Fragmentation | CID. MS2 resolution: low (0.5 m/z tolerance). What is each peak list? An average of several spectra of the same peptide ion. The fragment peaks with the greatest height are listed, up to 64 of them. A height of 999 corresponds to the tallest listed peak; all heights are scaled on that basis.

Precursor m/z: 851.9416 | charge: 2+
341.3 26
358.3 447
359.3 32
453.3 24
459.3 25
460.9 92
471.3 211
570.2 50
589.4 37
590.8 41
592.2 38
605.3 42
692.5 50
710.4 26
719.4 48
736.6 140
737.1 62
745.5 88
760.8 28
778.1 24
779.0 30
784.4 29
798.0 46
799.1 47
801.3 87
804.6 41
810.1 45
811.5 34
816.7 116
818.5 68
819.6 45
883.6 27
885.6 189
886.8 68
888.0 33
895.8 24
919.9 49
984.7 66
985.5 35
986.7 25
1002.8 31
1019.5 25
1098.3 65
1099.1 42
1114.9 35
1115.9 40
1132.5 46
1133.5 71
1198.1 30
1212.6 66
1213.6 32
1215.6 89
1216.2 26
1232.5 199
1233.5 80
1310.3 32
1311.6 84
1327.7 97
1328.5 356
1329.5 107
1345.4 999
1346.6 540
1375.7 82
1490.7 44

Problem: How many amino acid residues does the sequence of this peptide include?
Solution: 15 residues.

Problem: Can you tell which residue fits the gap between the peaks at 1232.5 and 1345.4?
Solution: Gap: 112.9 | Match: leucine or isoleucine (L/I) | Residue mass: 113.1

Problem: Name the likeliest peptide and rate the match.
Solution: NVNYNNVSDIVIPNK (high, 99%)

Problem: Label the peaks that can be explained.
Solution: 341.3 (y3-NH3), 358.3 (y3), 359.3 (y3 13C), 453.3 (y4-H2O), 471.3 (y4), 570.2 (y5), 605.3 (b5), 719.4 (b6), 736.6 (y13-H2O^2+), 745.5 (y13^2+), 801.3 (b7-NH3), 818.5 (b7), 819.6 (b7 13C), 885.6 (y8), 984.7 (y9), 1133.5 (b10), 1212.6 (y11), 1213.6 (y11 13C), 1215.6 (b11-NH3), 1232.5 (b11), 1233.5 (b11 13C), 1327.7 (b12-H2O), 1328.5 (b12-NH3), 1329.5 (b12-NH3 13C), 1345.4 (b12), 1346.6 (b12 13C), 1375.7 (y12)

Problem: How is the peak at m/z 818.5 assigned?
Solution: The peak at m/z 818.5 belongs to b7, i.e. the first 7 residues (NVNYNNV), charge 1+.

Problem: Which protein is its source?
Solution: tRNA (guanine(26)-N(2))-dimethyltransferase (trm1, Q9P804), residues 167 to 181.

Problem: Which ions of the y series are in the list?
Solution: y3, y4, y5, y8, y9, y11, y12 and y13.